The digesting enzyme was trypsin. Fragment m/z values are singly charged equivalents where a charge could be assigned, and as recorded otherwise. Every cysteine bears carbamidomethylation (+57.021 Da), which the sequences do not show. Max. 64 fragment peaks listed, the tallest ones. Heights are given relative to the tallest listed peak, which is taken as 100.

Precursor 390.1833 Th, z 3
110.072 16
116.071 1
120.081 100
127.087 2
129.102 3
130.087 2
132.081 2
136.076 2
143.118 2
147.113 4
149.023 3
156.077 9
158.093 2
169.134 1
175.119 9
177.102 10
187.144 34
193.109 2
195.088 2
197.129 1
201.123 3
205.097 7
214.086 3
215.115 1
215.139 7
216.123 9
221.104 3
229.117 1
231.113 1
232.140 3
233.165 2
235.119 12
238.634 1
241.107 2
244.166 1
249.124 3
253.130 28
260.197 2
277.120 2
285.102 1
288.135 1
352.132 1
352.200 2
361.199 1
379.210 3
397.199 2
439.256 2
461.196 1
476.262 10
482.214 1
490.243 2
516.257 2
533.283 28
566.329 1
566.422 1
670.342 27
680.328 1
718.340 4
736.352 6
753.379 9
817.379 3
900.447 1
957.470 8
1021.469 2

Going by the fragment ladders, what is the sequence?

The precursor is at m/z 390.1833, its charge is 3+, and its neutral mass is 1167.528 Da.

y ladder from the C-terminus, baseline water + proton = 19.018:
y1 175.119: +156.101 = R
y2 232.140: +57.021 = G
y3 379.210: +147.070 = F
y4 476.262: +97.052 = P
y5 533.283: +57.021 = G
y6 670.342: +137.059 = H
y7 817.379: +147.037 = M(+15.99)
y9 1021.469: +204.090 = a mass that would fit F + G
MH+ - last y ion: 147.07 = F

These steps get as far as F<gap 204.090>M(ox)HGPFGR, leaving the gaps open.

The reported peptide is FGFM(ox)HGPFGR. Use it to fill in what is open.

204.090: GF, 204.090 by calculation
The whole peptide comes to 1167.528 Da, against 1167.528 measured.

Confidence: high
Explained peaks:
175.119 y1
232.140 y2
379.210 y3
476.262 y4
238.634 y4(2+)
533.283 y5
670.342 y6
817.379 y7
1021.469 y9
205.097 b2
158.093 y1-NH3
215.115 y2-NH3
361.199 y3-H2O
516.257 y5-NH3
753.379 y7-CH4SO
900.447 y8-CH4SO
957.470 y9-CH4SO
177.102 a2
195.088 int(HG)
285.102 int(M(ox)H)
352.132 int(GFM(ox))
110.072 H immonium
120.081 F immonium